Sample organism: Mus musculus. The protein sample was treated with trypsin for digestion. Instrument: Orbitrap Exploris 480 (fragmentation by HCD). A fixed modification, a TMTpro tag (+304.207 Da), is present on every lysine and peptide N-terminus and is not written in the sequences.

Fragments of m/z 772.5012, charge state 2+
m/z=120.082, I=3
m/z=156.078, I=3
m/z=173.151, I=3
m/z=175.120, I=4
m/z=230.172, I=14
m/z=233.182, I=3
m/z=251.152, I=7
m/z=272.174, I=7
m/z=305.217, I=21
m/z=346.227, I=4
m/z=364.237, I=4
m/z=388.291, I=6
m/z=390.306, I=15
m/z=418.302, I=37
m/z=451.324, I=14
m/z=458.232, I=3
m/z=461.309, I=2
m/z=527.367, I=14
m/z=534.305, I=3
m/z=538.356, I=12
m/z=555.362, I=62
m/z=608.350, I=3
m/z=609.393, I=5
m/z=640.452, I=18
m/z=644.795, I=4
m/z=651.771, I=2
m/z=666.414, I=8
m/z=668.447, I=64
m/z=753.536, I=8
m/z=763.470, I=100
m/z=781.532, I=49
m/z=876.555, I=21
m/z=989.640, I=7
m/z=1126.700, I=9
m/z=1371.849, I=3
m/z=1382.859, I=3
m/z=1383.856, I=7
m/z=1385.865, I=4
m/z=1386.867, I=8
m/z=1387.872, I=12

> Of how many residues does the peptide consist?
A total of 9 residues.

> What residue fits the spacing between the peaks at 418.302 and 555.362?
Spacing 137.060 -> histidine (H), residue mass 137.059.

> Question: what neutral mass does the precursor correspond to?
1542.988 Da, found by subtracting 1.00728 from the m/z and multiplying the difference by 2.

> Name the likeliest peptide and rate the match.
LHLLPGASK - 0.99

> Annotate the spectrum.
y1 at 451.32 | y2 at 538.36 | y3 at 609.39 | y4 at 666.41 | y5 at 763.47 | y6 at 876.56 | y7 at 989.64 | y8 at 1126.70 | b1 at 418.30 | b2 at 555.36 | b3 at 668.45 | b4 at 781.53 | a1 at 390.31 | a2 at 527.37 | a3 at 640.45 | a4 at 753.54 | int HL at 251.15 | int HLL at 364.24 | intact tag at 305.22

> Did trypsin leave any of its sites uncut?
Missed sites: 0.

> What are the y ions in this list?
y1, y2, y3, y4, y5, y6, y7 and y8.

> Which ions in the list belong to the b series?
b1, b2, b3 and b4.

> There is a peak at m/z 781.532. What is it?
m/z 781.532 is identified as b4, representing the first 4 residues (LHLL), charge 1+.